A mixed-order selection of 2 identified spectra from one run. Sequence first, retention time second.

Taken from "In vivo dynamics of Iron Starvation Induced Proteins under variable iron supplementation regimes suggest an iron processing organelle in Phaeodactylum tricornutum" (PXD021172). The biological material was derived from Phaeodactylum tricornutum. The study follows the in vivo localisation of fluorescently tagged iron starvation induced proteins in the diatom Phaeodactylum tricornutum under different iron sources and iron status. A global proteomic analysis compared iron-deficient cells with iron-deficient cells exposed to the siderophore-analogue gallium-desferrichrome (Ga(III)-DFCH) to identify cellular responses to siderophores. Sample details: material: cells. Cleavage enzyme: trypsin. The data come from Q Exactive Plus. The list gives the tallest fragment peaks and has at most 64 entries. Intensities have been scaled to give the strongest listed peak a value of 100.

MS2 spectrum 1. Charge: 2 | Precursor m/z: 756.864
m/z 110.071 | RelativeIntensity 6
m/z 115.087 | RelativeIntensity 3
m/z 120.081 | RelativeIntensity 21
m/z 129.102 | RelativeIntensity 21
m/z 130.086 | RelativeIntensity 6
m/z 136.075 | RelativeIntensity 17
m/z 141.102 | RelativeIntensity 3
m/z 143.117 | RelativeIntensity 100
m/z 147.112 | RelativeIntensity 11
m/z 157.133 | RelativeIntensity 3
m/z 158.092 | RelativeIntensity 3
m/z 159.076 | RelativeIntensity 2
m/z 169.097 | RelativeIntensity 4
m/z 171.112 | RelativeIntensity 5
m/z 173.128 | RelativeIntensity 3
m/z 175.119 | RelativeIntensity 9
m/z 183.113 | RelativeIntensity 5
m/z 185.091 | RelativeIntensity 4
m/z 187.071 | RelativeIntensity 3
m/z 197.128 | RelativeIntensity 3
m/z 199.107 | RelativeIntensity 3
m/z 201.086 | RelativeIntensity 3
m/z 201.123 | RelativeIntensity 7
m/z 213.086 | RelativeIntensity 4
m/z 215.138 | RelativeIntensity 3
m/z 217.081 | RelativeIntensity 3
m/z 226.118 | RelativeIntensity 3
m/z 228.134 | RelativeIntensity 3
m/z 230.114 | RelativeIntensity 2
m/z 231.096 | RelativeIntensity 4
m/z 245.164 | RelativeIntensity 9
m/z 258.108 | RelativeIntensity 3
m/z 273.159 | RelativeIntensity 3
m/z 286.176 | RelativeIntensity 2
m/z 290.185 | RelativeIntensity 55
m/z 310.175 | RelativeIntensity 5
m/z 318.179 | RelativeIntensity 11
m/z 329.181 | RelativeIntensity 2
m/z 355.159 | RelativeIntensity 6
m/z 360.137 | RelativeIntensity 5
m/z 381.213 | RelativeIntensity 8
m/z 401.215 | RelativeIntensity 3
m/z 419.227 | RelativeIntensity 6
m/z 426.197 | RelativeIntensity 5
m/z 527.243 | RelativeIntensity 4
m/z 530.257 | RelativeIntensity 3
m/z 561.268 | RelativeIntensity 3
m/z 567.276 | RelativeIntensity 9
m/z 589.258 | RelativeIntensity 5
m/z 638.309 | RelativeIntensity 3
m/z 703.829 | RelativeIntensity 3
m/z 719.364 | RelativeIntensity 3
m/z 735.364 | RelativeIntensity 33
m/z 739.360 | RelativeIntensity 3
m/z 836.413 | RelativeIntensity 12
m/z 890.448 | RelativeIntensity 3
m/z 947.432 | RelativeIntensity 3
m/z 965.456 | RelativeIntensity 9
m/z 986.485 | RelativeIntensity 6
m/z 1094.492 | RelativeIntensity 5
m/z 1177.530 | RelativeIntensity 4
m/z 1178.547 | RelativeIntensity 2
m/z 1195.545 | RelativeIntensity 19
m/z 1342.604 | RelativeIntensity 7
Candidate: (cam)-LFTEETPAGEAYK
Conf.: fairly high, 85%
Other candidates: none
Annotation:
m/z 120.081: imm(F)
m/z 129.102: y_1-H2O
m/z 130.086: y_1-NH3
m/z 136.075: imm(Y)
m/z 141.102: int. PA-CO
m/z 143.117: a_1
m/z 147.112: y_1
m/z 159.076: int. GE-CO
m/z 169.097: int. PA
m/z 171.112: b_1
m/z 187.071: int. GE
m/z 199.107: int. TP
m/z 201.086: int. EA
m/z 213.086: int. TE-H2O
m/z 226.118: int. PAG
m/z 231.096: int. TE
m/z 258.108: int. AGE
m/z 290.185: a_2
m/z 310.175: y_2
m/z 318.179: b_2
m/z 355.159: int. PAGE
m/z 360.137: int. TEE
m/z 381.213: y_3
m/z 401.215: b_3-H2O
m/z 419.227: b_3
m/z 426.197: int. PAGEA
m/z 530.257: b_4-H2O
m/z 567.276: y_5
m/z 589.258: int. PAGEAY
m/z 638.309: y_6
m/z 735.364: y_7
m/z 836.413: y_8
m/z 947.432: y_9-H2O
m/z 965.456: y_9
m/z 1094.492: y_10
m/z 1177.530: y_11-H2O
m/z 1195.545: y_11
m/z 1342.604: y_12
Retention time: 39.1 min

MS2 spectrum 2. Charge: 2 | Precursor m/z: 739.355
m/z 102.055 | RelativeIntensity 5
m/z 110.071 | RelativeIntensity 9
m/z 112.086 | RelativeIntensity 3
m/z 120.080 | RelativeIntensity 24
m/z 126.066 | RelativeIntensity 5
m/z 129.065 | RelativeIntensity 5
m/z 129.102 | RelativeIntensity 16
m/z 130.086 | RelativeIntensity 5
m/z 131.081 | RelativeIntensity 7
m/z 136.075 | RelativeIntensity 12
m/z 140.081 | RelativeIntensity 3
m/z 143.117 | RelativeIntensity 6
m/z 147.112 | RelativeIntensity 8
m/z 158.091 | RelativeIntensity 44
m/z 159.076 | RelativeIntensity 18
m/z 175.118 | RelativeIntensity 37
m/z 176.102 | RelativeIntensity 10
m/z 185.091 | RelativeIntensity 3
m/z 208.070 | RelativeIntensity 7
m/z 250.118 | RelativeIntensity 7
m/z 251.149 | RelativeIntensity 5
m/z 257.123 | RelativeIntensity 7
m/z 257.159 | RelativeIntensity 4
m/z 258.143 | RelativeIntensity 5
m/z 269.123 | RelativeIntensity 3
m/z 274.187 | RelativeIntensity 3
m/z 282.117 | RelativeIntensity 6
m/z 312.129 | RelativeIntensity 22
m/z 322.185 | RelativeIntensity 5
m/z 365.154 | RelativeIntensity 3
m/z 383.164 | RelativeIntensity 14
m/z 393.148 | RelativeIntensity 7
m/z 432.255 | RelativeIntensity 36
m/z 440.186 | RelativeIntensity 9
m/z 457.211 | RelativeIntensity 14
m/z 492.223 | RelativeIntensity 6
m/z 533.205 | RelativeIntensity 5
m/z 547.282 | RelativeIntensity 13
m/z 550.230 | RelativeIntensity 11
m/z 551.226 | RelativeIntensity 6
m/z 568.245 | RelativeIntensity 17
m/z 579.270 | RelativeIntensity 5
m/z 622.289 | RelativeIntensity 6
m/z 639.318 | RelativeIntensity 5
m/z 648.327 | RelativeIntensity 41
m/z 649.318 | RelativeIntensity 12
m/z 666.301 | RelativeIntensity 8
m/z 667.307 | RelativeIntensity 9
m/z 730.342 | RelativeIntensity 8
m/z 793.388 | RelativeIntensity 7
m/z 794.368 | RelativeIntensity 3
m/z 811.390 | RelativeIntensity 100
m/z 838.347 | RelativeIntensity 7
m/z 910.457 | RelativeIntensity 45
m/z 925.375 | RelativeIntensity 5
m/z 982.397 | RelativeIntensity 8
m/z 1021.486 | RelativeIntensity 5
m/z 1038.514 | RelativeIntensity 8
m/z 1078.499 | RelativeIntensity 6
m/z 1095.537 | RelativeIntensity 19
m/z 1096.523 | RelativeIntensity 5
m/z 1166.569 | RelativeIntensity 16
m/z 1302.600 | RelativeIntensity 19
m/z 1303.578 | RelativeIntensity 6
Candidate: TGH(ox)AGQVYTDSAVR
Conf.: fairly high, 90%
Other candidates: none
Annotation:
m/z 110.071: imm(H)
m/z 112.086: imm(R-NH3)
m/z 129.065: int. AG
m/z 131.081: a_2
m/z 136.075: imm(Y)
m/z 158.091: y_1-NH3
m/z 159.076: b_2
m/z 175.118: y_1
m/z 257.123: int. AGQ
m/z 257.159: y_2-NH3
m/z 258.143: int. SAV
m/z 274.187: y_2
m/z 282.117: int. GH(ox)A
m/z 312.129: b_3
m/z 365.154: b_4-H2O
m/z 383.164: b_4
m/z 432.255: y_4
m/z 440.186: b_5
m/z 457.211: b_9-H2O 2+
m/z 547.282: y_5
m/z 550.230: b_6-H2O
m/z 568.245: b_6
m/z 639.318: a_7
m/z 648.327: y_6
m/z 667.307: b_7
m/z 730.342: parent-H2O 2+
m/z 794.368: y_7-NH3
m/z 811.390: y_7
m/z 910.457: y_8
m/z 1021.486: y_9-NH3
m/z 1038.514: y_9
m/z 1095.537: y_10
m/z 1166.569: y_11
m/z 1302.600: y_12-NH3
m/z 1303.578: b_13
Retention time: 23.1 min